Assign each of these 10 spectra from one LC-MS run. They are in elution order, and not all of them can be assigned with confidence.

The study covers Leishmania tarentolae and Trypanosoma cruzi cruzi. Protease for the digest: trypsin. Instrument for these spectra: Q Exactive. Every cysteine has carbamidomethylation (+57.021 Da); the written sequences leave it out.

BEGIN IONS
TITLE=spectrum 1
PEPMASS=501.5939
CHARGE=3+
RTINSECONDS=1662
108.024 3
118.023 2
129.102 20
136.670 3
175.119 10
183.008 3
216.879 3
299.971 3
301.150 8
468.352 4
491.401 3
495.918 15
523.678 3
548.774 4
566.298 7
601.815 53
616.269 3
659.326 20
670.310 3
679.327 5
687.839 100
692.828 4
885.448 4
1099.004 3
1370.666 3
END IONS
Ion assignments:
175.119  y1
566.298  y9++
601.815  y10++
659.326  y11++
687.839  y12++
301.150  b3
885.448  y7-NH3
679.327  y12-NH3++
670.310  b7-H2O
495.918  prec-NH3+++
Sequence: KGN[Deamidated]ATQSRNELQR - fairly high, 90%

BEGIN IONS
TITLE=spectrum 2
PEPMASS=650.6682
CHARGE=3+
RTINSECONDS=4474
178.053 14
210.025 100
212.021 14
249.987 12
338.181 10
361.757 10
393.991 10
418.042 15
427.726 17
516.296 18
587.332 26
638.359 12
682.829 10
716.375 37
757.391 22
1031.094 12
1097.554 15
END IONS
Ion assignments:
516.296  y4
587.332  y5
716.375  y6
757.391  b7
427.726  b8++
1097.554  b11
Sequence: LN[Deamidated]RDGTVPTAAHEAPLMR - medium, 80% or other - very low, 20%

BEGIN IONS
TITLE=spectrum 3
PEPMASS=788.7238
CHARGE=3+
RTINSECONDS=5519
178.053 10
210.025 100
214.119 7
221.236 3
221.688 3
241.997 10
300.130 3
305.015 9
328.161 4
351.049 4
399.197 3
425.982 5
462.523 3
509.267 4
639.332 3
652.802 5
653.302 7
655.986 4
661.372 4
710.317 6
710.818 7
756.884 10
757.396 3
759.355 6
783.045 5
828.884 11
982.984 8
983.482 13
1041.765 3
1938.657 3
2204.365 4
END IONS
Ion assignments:
509.267  y9++
652.802  y12++
710.317  y13++
982.984  y18++
214.119  b2
328.161  b3
399.197  b4
653.302  y12++ iso1
710.818  y13++ iso1
983.482  y18++ iso1
Sequence: VNNAPVLHVN[Deamidated]GDDVEACVRAGR selected as M+1 - fairly high, 90%

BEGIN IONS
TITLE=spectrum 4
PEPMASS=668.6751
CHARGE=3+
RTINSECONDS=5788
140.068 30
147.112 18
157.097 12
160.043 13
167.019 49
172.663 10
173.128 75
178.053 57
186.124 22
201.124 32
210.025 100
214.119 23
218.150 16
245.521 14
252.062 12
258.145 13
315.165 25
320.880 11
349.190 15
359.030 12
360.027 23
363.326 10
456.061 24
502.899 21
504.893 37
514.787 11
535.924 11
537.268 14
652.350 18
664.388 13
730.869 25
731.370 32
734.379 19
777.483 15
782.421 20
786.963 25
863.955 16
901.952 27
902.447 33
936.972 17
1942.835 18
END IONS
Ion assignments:
147.112  y1
218.150  y2
349.190  y3
730.869  y14++
901.952  y17++
201.124  b2
315.165  b3
173.128  a2
731.370  y14++ iso1
902.447  y17++ iso1
Sequence: TVNVEPGSNRMLDAAVMAK selected as M+1 - fairly high, 90%

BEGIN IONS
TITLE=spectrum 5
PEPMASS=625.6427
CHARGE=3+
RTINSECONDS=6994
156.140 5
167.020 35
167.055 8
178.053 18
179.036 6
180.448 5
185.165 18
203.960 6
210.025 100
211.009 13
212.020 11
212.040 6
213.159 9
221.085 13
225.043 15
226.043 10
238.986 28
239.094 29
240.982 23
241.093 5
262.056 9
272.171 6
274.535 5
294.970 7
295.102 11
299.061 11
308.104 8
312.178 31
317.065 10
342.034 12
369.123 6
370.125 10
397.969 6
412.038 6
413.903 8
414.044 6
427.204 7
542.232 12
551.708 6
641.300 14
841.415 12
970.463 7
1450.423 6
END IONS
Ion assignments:
312.178  y2
427.204  y3
542.232  y4
641.300  y5
841.415  y7
970.463  y8
213.159  b2
185.165  a2
Sequence: VLFCSGQIESIVN[Deamidated]DHR - fairly high, 90%

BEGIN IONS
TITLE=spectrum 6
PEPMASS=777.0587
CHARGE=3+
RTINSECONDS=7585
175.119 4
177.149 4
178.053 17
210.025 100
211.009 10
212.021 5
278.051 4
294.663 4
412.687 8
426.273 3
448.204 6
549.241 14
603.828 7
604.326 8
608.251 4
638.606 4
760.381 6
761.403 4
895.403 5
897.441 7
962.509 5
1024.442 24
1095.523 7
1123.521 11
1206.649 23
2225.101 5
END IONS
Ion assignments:
760.381  y6
897.441  y7
1206.649  y10
603.828  y10++
549.241  b5
412.687  b7++
895.403  b8
448.204  b8++
1024.442  b9
1123.521  b10
1095.523  a10
604.326  y10++ iso1
Sequence: GRYGN[Deamidated]FQAEVPLVHYSSYLK - fairly high, 85% or other - very low, 15%

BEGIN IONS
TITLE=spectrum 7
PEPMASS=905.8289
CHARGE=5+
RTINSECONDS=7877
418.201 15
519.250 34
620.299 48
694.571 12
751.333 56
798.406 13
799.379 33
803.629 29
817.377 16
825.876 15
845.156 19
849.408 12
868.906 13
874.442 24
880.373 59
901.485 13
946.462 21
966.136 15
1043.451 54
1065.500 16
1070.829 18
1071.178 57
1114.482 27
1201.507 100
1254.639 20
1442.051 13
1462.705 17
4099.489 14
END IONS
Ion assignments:
418.201  y3
519.250  y4
620.299  y5
751.333  y6
880.373  y7
1043.451  y8
1114.482  y9
1201.507  y10
798.406  b21+++
874.442  b23+++
946.462  b25+++
1070.829  b29+++
Sequence: GYVFGQRELHQLLGRPHGFEANNTDGSNDISAYEMTTDQR selected as M+1 - medium, 80% or other - very low, 20%

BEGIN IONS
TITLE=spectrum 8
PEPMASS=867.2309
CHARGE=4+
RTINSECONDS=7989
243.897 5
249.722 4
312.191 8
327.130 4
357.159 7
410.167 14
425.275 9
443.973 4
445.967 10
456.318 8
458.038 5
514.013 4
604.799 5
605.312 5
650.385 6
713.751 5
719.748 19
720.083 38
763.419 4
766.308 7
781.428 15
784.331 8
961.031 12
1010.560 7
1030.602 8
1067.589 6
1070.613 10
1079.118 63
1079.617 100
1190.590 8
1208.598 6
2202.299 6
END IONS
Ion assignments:
456.318  y4
1079.118  y20++
719.748  y20+++
312.191  b3
425.275  b4
650.385  b6
781.428  b7
1208.598  b12
1070.613  y20-NH3++
763.419  b7-H2O
1190.590  b12-H2O
327.130  internal-PGGD
357.159  internal-PQM
720.083  y20+++ iso1
1079.617  y20++ iso1
Sequence: TPIIPQMPGGDTVPGSNTGVLVGYLLHRHPVLK selected as M+2 - fairly high, 90%

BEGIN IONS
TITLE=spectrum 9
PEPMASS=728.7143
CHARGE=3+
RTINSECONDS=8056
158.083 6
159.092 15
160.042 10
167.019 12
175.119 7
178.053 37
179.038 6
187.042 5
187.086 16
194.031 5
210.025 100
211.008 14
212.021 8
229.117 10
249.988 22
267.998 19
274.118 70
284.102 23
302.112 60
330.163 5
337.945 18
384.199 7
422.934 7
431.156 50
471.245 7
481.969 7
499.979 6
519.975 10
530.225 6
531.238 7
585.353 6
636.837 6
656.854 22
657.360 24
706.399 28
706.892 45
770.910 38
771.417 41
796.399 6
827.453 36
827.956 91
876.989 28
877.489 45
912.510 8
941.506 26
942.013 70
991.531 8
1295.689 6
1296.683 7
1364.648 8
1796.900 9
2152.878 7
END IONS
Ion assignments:
175.119  y1
656.854  y11++
706.399  y12++
770.910  y13++
827.453  y14++
876.989  y15++
941.506  y16++
302.112  b2
431.156  b3
530.225  b4
1295.689  y11-NH3
284.102  b2-H2O
274.118  a2
471.245  internal-EVIE
585.353  internal-PFRLA
159.092  Imm-W
657.360  y11++ iso1
771.417  y13++ iso1
827.956  y14++ iso1
877.489  y15++ iso1
942.013  y16++ iso1
1296.683  y11-NH3 iso1
Sequence: DWEVIEVPFRLAPAEQQR selected as M+1 - fairly high, 90%

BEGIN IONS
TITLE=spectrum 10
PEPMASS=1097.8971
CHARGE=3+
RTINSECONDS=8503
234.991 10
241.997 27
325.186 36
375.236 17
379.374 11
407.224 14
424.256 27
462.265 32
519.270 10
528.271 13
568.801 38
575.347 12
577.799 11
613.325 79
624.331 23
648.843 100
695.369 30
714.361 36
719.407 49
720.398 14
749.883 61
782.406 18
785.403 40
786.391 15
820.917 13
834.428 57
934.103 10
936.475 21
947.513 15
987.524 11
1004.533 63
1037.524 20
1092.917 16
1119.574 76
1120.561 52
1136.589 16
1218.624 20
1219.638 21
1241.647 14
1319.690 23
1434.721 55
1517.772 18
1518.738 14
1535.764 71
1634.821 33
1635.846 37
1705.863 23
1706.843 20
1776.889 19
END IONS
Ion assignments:
375.236  y3
462.265  y4
575.347  y5
719.407  y7
834.428  y8
947.513  y9
1004.533  y10
1119.574  y11
1218.624  y12
1319.690  y13
1434.721  y14
1535.764  y15
1634.821  y16
1705.863  y17
1776.889  y18
325.186  b3
424.256  b4
624.331  b6
695.369  b7
782.406  b8
987.524  y10-NH3
1517.772  y15-H2O
1518.738  y15-NH3
407.224  b4-NH3
936.475  b10-H2O
1037.524  b11-H2O
1136.589  b12-H2O
1219.638  y12 iso1
Sequence: NPLVAEASTATVAAM[Oxidation]AAAVTDTVDGLDGSLSSIR selected as M+1 - fairly high, 90%